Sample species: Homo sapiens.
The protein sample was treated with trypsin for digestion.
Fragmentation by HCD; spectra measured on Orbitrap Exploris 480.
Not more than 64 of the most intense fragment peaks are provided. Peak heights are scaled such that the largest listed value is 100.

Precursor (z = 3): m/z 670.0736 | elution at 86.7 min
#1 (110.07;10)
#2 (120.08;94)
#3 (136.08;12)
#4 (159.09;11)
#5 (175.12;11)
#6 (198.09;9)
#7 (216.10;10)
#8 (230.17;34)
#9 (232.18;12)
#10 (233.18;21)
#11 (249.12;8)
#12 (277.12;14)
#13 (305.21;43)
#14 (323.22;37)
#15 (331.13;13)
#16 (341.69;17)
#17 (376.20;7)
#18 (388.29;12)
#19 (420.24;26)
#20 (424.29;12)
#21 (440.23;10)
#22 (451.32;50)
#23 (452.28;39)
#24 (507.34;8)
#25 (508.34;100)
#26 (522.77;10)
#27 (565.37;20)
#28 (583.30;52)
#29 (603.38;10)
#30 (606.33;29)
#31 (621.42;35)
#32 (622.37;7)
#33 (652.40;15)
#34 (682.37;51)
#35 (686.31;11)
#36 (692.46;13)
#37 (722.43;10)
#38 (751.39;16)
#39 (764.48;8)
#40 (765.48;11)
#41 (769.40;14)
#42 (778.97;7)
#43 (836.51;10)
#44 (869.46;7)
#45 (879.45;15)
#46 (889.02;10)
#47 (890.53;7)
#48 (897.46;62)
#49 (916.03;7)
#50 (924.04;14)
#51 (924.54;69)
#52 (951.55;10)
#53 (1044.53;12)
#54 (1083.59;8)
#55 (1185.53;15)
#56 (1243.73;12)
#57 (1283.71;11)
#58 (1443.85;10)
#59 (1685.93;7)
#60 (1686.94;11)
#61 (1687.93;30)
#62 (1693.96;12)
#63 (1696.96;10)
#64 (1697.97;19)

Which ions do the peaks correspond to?
451.32  y1
1243.73  y6
622.37  y6(2+)
1443.85  y8
722.43  y8(2+)
778.97  y9(2+)
452.28  b1
565.37  b2
652.40  b3
765.48  b4
951.55  b6
424.29  a1
120.08  immonium F
305.21  tag ion

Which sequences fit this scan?
(tmtpro)-FISLGEACK(tmtpro)K(tmtpro) [near certain, 99%]

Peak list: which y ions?
y1, y6, y8 and y9.

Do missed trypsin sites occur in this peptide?
It contains 1, located after K9.

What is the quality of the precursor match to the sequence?
Calc. m/z 670.0742, error -0.9 ppm.